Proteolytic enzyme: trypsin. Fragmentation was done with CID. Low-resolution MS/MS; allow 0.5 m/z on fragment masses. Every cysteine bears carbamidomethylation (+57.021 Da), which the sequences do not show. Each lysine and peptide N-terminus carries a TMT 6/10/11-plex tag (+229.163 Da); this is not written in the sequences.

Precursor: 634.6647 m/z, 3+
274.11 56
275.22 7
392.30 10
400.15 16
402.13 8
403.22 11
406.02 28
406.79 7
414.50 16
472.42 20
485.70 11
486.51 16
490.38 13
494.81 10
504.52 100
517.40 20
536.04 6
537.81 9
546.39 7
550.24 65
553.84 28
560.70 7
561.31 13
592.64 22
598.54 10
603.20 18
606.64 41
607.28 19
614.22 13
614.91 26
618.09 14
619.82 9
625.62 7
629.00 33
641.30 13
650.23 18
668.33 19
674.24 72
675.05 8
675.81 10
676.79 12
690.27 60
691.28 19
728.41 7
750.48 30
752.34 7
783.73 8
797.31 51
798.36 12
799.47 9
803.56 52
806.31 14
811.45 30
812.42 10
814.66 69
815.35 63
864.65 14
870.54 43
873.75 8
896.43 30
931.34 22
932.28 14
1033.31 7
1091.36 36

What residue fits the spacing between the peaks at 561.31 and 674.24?
The step is 112.93; leucine or isoleucine (L/I) has residue mass 113.08 and matches it.

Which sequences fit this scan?
1. TMVLHCQLSAEEVR - high

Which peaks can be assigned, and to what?
  274.11 y2
  402.13 y7^2
  403.22 y3
  486.51 b6^2
  546.39 y9^2
  550.24 b7^2
  561.31 b3
  603.20 y5
  606.64 b8^2
  614.91 y10^2
  629.00 precursor-H2O^3
  641.30 b9-H2O^2
  650.23 b9^2
  674.24 b4
  675.05 b4+i
  676.79 b10-H2O^2
  690.27 y6
  691.28 y6+i
  750.48 b11^2
  803.56 y7
  811.45 b5
  812.42 b5+i
  814.66 b12^2
  864.65 b13^2
  931.34 y8
  932.28 y8+i
  1091.36 y9